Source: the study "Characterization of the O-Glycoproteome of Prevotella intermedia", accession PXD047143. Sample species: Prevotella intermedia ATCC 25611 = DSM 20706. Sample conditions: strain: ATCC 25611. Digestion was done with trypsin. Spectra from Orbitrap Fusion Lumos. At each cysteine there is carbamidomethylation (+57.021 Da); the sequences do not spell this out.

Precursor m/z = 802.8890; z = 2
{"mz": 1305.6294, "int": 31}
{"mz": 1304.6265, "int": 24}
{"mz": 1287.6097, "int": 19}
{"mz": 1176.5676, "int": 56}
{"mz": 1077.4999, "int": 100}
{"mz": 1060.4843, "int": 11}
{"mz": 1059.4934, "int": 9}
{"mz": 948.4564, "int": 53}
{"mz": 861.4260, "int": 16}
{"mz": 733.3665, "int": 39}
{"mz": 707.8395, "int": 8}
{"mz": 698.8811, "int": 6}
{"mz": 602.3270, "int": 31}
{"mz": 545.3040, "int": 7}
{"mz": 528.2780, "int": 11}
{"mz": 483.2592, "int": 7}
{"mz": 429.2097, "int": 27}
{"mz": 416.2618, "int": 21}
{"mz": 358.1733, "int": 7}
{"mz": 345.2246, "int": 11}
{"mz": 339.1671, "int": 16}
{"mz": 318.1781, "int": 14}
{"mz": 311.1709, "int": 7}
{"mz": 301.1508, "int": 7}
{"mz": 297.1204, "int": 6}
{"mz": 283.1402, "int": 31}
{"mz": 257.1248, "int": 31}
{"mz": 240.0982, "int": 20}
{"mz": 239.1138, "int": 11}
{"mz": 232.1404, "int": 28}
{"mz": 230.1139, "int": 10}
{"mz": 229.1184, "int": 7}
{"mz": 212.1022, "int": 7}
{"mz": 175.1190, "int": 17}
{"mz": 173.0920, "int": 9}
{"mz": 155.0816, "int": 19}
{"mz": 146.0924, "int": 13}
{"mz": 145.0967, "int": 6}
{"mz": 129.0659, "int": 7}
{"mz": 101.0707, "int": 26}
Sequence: ATQQVESQMGEALGR, almost certain
PTMs: none | Chemical formula: C64H109N21O25S | Monoisotopic mass: 1603.7624 Da | Precursor error: +0.6 ppm | Matched intensity: 85% | Bonds covered: 13 of 14 | Precursor neutral mass: 1603.763 Da
Explained peaks: 101.0707 -> imm(Q) | 145.0967 -> a2 | 155.0816 -> b2-H2O | 173.0920 -> b2 | 175.1190 -> y1 | 212.1022 -> internal TQ-H2O | 229.1184 -> internal VE | 230.1139 -> internal TQ | 232.1404 -> y2 | 257.1248 -> internal QQ | 283.1402 -> b3-H2O | 301.1508 -> b3 | 345.2246 -> y3 | 358.1733 -> internal TQQ | 416.2618 -> y4 | 429.2097 -> b4 | 528.2780 -> b5 | 545.3040 -> y5 | 602.3270 -> y6 | 707.8395 -> y13-H2O(2+) | 733.3665 -> y7 | 861.4260 -> y8 | 948.4564 -> y9 | 1059.4934 -> y10-H2O | 1077.4999 -> y10 | 1176.5676 -> y11 | 1287.6097 -> y12-NH3 | 1304.6265 -> y12 | 1305.6294 -> y12 M+1